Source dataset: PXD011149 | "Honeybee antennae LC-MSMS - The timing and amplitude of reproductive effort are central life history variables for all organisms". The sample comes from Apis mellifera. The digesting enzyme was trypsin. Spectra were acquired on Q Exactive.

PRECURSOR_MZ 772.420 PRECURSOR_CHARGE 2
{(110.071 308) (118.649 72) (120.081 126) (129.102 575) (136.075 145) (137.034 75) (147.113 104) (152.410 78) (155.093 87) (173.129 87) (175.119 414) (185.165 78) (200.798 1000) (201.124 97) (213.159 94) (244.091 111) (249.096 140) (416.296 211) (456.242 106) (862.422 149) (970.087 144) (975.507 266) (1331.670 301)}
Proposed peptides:
- IVNEILEDSDLRK (0.99)
Mods: none | Elemental formula: C66H114N18O24 | Matched intensity: 40% | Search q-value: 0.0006 | From protein: Aspartate aminotransferase (412675, A0A7M7R6C8) | Protein positions: 325-337 | Order taken from the database: I1-V2, N3-E4, E7-D10, L11-R12
Assigned peaks: 129.102 is y1-H2O, 1331.670 is y11, 975.507 is y8, 416.296 is y3, 862.422 is y7, 456.242 is b4, 147.113 is y1, 213.159 is b2, 185.165 is a2